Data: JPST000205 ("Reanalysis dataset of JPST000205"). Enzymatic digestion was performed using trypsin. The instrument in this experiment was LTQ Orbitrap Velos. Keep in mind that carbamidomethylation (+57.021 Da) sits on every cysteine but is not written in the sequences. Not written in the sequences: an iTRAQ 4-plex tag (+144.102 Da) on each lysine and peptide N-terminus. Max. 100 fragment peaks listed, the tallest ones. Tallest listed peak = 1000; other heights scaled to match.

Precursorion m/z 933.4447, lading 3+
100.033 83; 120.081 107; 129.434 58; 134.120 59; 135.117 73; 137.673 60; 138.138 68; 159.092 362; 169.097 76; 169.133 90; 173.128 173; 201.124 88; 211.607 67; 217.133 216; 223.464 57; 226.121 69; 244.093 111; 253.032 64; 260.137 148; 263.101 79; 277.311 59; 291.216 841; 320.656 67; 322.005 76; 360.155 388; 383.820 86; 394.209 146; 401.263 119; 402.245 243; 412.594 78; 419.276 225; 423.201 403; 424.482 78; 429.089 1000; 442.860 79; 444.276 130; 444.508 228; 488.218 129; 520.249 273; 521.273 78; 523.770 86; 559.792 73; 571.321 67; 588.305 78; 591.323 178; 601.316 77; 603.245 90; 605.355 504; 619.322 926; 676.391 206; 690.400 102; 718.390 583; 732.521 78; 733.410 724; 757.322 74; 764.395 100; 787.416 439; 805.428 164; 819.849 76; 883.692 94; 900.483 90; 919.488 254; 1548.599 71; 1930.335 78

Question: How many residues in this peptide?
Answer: A total of 21 residues.

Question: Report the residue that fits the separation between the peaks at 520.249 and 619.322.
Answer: The gap is 99.073, which matches valine (V), residue mass 99.068.

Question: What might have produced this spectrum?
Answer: DYPVVSIEDPFDQDDWGAWQK
Estimated probability: 99%

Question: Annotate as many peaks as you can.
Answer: b4 at 619.322, y1 at 291.216, y5 at 733.410, b5 at 718.390, y3 at 605.355, b6-H2O at 787.416, b2 at 423.201, int. DPF at 360.155, immonium W at 159.092, b3 at 520.249, y6 at 919.488, y2-NH3 at 402.245, y2 at 419.276, y4 at 676.391, a4 at 591.323, int. SI-CO at 173.128, b6 at 805.428, b1 at 260.137, int. PFDQ at 488.218, y2-H2O at 401.263, int. DQ at 244.093, immonium F at 120.081, a5 at 690.400, int. PFDQD at 603.245, int. SI at 201.124, int. FD at 263.101, b4-H2O at 601.316

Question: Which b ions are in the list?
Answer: b1, b2, b3, b4, b5 and b6.

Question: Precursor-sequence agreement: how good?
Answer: The mass error is +0.3 ppm, as the calculated m/z is 933.4444.

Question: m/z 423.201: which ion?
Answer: The peak at m/z 423.201 comes from b2, that is, the first 2 residues (DY), charge 1+.